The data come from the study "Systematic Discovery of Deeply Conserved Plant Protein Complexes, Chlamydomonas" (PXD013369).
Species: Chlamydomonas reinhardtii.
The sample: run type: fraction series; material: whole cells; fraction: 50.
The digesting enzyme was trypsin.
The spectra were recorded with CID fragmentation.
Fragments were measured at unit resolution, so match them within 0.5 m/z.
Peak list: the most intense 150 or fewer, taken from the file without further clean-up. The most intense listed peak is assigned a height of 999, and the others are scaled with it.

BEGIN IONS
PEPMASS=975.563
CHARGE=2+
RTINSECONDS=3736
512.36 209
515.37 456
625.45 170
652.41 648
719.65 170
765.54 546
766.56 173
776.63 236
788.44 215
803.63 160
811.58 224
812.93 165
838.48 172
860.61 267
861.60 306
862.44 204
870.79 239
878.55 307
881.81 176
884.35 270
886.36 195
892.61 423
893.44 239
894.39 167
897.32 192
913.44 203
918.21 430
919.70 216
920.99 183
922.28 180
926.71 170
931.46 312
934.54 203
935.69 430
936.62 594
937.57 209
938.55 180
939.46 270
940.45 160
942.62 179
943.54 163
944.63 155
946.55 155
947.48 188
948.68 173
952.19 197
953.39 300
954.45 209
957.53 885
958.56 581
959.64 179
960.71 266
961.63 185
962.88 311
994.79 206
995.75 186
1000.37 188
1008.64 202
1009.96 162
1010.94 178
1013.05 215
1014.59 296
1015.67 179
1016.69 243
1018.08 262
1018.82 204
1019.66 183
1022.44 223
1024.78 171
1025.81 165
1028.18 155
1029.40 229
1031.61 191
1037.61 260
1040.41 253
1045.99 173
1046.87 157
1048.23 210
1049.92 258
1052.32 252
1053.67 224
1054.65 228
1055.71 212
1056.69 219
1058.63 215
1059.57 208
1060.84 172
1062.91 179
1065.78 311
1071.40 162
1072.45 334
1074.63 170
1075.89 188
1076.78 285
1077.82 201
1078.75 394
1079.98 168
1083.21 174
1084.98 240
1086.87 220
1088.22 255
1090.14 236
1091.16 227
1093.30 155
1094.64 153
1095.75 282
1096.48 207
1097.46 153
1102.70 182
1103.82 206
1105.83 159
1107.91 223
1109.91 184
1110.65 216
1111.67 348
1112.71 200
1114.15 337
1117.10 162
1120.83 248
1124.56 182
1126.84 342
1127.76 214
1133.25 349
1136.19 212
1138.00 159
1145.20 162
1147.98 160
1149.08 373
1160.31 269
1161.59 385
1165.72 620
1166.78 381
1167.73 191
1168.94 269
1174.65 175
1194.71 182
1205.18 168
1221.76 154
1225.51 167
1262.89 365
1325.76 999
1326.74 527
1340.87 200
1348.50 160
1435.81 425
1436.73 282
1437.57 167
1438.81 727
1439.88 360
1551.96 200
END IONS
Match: DLGLLLC[+57.0215]SVTLLHGLVAR - very high, 99%
Mods: carbamidomethylation on C7; Share of listed intensity explained: 23%; Bonds covered: 11 of 17; Protein match: Clathrin adaptor alpha/beta/gamma-adaptin appendage Ig-like subdomain domain-containing protein (CHLRE_12g488850v5, A0A2K3D282); Residues: 201-218; Neutral mass: 1949.111 Da
Fragment ions: 1325.76 is y12; 1438.81 is y13; 652.41 is y6; 1165.72 is y11; 765.54 is y7; 1326.74 is y12 isotope; 515.37 is y5; 918.21 is y17²⁺; 1435.81 is b13; 1078.75 is y10; 1166.78 is y11 isotope; 1439.88 is y13 isotope; 1072.45 is b10; 878.55 is y8; 861.60 is y16²⁺; 1436.73 is b13 isotope; 860.61 is y8-H2O; 512.36 is b5; 1551.96 is y14; 766.56 is y7 isotope; 625.45 is b6